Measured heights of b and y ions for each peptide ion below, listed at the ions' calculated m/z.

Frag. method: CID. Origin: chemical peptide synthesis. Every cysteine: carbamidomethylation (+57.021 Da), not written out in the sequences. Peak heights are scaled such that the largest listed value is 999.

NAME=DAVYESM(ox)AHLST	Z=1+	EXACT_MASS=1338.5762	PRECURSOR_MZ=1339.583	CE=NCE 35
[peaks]
449.203 = 8 b4
457.241 = 207 y4
528.278 = 122 y5
578.246 = 55 b5
665.278 = 27 b6
675.313 = 83 y6
762.345 = 265 y7
812.313 = 84 b7
883.350 = 195 b8
891.388 = 91 y8
1020.409 = 943 b9
1054.451 = 163 y9
1133.493 = 999 b10
1153.519 = 41 y10
1220.525 = 292 b11
1224.557 = 139 y11

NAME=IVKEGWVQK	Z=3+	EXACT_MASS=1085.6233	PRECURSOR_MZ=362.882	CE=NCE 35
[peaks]
138.089 = 1 y2++
147.113 = 24 y1
171.131 = 2 b3++
187.624 = 4 y3++
213.160 = 37 b2
235.652 = 1 b4++
264.163 = 1 b5++
275.171 = 8 y2
280.663 = 4 y4++
309.174 = 2 y5++
341.255 = 12 b3
357.203 = 2 b6++
374.240 = 26 y3
406.737 = 10 b7++
437.743 = 377 y7++
470.297 = 9 b4
470.766 = 11 b8++
487.277 = 999 y8++
527.319 = 2 b5
560.319 = 2 y4
617.341 = 4 y5
713.398 = 2 b6
746.383 = 16 y6
812.466 = 1 b7

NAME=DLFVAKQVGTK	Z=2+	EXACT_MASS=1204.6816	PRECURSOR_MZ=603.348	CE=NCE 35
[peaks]
229.118 = 170 b2
248.160 = 26 y2
305.182 = 87 y3
366.224 = 48 y7++
376.187 = 400 b3
404.250 = 75 y4
415.758 = 171 y8++
451.261 = 1 b8++
475.255 = 126 b4
489.293 = 999 y9++
530.295 = 3 b10++
532.309 = 170 y5
545.835 = 677 y10++
546.292 = 677 b5
660.404 = 336 y6
674.387 = 23 b6
731.441 = 939 y7
802.446 = 54 b7
830.509 = 539 y8
901.514 = 80 b8
958.536 = 30 b9
977.578 = 181 y9
1059.583 = 36 b10

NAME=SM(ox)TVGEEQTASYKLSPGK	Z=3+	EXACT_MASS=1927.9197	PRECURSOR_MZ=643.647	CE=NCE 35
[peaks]
204.134 = 2 y2
235.075 = 117 b2
251.155 = 6 y5++
301.187 = 35 y3
315.203 = 6 y6++
336.122 = 61 b3
388.219 = 33 y4
435.191 = 53 b4
440.250 = 53 y8++
475.769 = 20 y9++
492.212 = 9 b5
501.303 = 23 y5
526.293 = 24 y10++
590.322 = 26 y11++
621.255 = 38 b6
629.398 = 30 y6
654.843 = 57 y12++
714.819 = 6 b13++
719.365 = 60 y13++
747.875 = 791 y14++
750.297 = 6 b7
771.361 = 3 b14++
792.461 = 16 y7
797.410 = 358 y15++
847.933 = 999 y16++
863.404 = 5 b16++
879.493 = 16 y8
891.914 = 13 b17++
921.451 = 7 y17++
950.531 = 10 y9
979.404 = 2 b9
1050.441 = 2 b10
1051.578 = 8 y10
1179.637 = 2 y11
1308.679 = 2 y12
1494.743 = 1 y14

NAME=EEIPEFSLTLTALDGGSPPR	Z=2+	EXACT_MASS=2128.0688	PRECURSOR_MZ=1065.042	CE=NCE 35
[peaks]
369.224 = 296 y3
372.177 = 17 b3
456.257 = 74 y4
469.229 = 8 b4
513.278 = 40 y5
542.293 = 9 y11++
570.299 = 212 y6
598.272 = 11 b5
649.359 = 6 y13++
685.326 = 288 y7
745.340 = 57 b6
766.409 = 24 y15++
798.410 = 314 y8
830.931 = 20 y16++
832.372 = 47 b7
869.448 = 297 y9
879.457 = 999 y17++
935.999 = 179 y18++
945.456 = 113 b8
970.495 = 491 y10
1000.520 = 35 y19++
1046.504 = 185 b9
1083.579 = 194 y11
1159.588 = 102 b10
1184.627 = 281 y12
1260.636 = 98 b11
1297.711 = 111 y13
1331.673 = 59 b12
1384.743 = 158 y14
1444.757 = 93 b13
1531.812 = 69 y15
1559.784 = 68 b14
1616.805 = 17 b15
1660.854 = 14 y16
1673.827 = 33 b16
1757.907 = 110 y17
1760.859 = 197 b17
1870.991 = 2 y18
1954.964 = 11 b19

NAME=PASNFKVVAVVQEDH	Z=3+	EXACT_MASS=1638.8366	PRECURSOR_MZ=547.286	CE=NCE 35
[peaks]
156.077 = 24 y1
169.097 = 46 b2
256.129 = 32 b3
264.606 = 18 y4++
271.104 = 87 y2
314.140 = 154 y5++
323.171 = 16 b6++
363.674 = 358 y6++
370.172 = 71 b4
372.706 = 294 b7++
399.193 = 136 y7++
400.146 = 154 y3
422.240 = 276 b8++
448.727 = 67 y8++
457.758 = 277 b9++
498.261 = 206 y9++
507.293 = 663 b10++
517.241 = 346 b5
528.205 = 403 y4
556.827 = 107 b11++
620.856 = 102 b12++
627.273 = 999 y5
635.843 = 71 y11++
645.336 = 279 b6
685.377 = 83 b13++
692.865 = 75 y12++
726.342 = 640 y6
736.381 = 982 y13++
742.891 = 132 b14++
744.404 = 183 b7
771.899 = 424 y14++
797.379 = 645 y7
843.472 = 106 b8
896.447 = 266 y8
914.509 = 177 b9
995.516 = 93 y9
1013.578 = 162 b10
1112.646 = 28 b11
1123.611 = 4 y10
1270.679 = 4 y11

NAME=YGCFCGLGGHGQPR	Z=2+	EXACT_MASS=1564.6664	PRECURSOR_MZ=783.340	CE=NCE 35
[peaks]
272.172 = 254 y2
381.123 = 193 b3
400.230 = 49 y3
411.222 = 31 y8++
439.733 = 34 y9++
457.252 = 411 y4
519.749 = 39 y10++
528.191 = 64 b4
555.218 = 25 b10++
593.283 = 77 y11++
594.311 = 223 y5
647.758 = 74 b12++
651.332 = 323 y6
673.298 = 298 y12++
688.222 = 95 b5
696.285 = 67 b13++
701.809 = 129 y13++
708.354 = 999 y7
745.243 = 101 b6
821.438 = 144 y8
858.327 = 118 b7
878.459 = 470 y9
915.349 = 170 b8
972.370 = 37 b9
1038.490 = 355 y10
1109.429 = 359 b10
1166.451 = 148 b11
1185.558 = 183 y11
1294.509 = 540 b12
1345.589 = 3 y12
1391.562 = 54 b13
1402.610 = 11 y13

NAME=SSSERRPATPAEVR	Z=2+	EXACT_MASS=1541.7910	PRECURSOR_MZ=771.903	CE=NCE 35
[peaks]
274.187 = 469 y2
391.146 = 13 b4
403.230 = 46 y3
436.223 = 14 b8++
486.746 = 5 b9++
498.783 = 128 y9++
547.247 = 162 b5
571.320 = 131 y5
576.833 = 999 y10++
635.313 = 221 b12++
641.355 = 97 y11++
672.367 = 410 y6
684.847 = 278 b13++
684.871 = 278 y12++
703.348 = 461 b6
728.387 = 231 y13++
743.405 = 179 y7
800.401 = 10 b7
840.457 = 526 y8
871.438 = 44 b8
972.486 = 8 b9
996.559 = 171 y9
1069.538 = 27 b10
1140.576 = 76 b11
1152.660 = 19 y10
1269.618 = 360 b12
1368.687 = 89 b13
1368.734 = 89 y12

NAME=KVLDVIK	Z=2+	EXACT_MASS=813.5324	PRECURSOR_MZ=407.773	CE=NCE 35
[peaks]
147.113 = 157 y1
228.171 = 37 b2
260.197 = 42 y2
294.192 = 4 y5++
341.255 = 21 b3
343.726 = 8 y6++
359.265 = 398 y3
456.282 = 259 b4
474.292 = 75 y4
555.350 = 65 b5
587.376 = 765 y5
668.434 = 266 b6
686.445 = 999 y6

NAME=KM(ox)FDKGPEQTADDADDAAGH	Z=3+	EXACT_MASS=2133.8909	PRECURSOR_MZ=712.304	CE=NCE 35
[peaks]
212.107 = 19 b3++
213.098 = 60 y2
235.603 = 2 y5++
276.138 = 26 b2
284.135 = 73 y3
355.172 = 154 y4
362.178 = 1 b6++
386.149 = 2 y8++
423.206 = 23 b3
443.662 = 30 y9++
470.199 = 174 y5
475.226 = 66 b8++
479.181 = 6 y10++
529.705 = 5 y11++
538.233 = 133 b4
539.255 = 108 b9++
585.226 = 210 y6
589.779 = 61 b10++
593.734 = 57 y12++
625.298 = 149 b11++
656.263 = 285 y7
658.255 = 23 y13++
666.328 = 87 b5
682.811 = 256 b12++
723.349 = 30 b6
735.292 = 64 y15++
740.325 = 222 b13++
771.290 = 290 y8
775.843 = 78 b14++
799.340 = 187 y16++
820.402 = 11 b7
833.357 = 197 b15++
856.853 = 58 y17++
886.317 = 515 y9
890.870 = 291 b16++
926.389 = 103 b17++
930.388 = 445 y18++
949.445 = 113 b8
957.354 = 305 y10
961.907 = 254 b18++
990.418 = 464 b19++
1003.905 = 999 y19++
1058.402 = 217 y11
1077.503 = 30 b9
1178.551 = 8 b10
1186.461 = 27 y12
1249.588 = 6 b11
1315.503 = 9 y13
1364.615 = 2 b12
1412.556 = 8 y14
1469.578 = 15 y15
1479.642 = 4 b13
1550.679 = 2 b14
1712.699 = 2 y17
1851.770 = 6 b17

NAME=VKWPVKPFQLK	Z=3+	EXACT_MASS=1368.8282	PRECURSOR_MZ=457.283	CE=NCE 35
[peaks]
147.113 = 4 y1
228.171 = 54 b2
256.155 = 3 b4++
260.197 = 4 y2
268.166 = 1 y4++
305.689 = 1 b5++
316.692 = 109 y5++
369.737 = 15 b6++
380.739 = 11 y6++
388.255 = 3 y3
414.250 = 46 b3
418.263 = 6 b7++
430.274 = 6 y7++
478.800 = 114 y8++
491.797 = 1 b8++
511.303 = 28 b4
535.324 = 10 y4
555.827 = 16 b9++
571.840 = 999 y9++
610.371 = 34 b5
612.369 = 12 b10++
632.377 = 136 y5
635.887 = 64 y10++
738.466 = 21 b6
760.472 = 16 y6
835.519 = 1 b7
859.540 = 7 y7
956.593 = 8 y8
982.587 = 1 b8
1110.646 = 1 b9
1142.672 = 1 y9

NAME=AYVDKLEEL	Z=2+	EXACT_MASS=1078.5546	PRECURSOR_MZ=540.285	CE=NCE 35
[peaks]
235.108 = 427 b2
261.145 = 91 y2
289.153 = 39 b5++
316.187 = 1 y5++
334.176 = 154 b3
390.187 = 34 y3
410.216 = 9 b7++
423.234 = 62 y7++
449.203 = 44 b4
474.737 = 235 b8++
503.271 = 53 y4
504.766 = 39 y8++
577.298 = 47 b5
631.366 = 51 y5
690.382 = 70 b6
746.393 = 453 y6
819.425 = 349 b7
845.461 = 999 y7
948.467 = 361 b8
1008.525 = 2 y8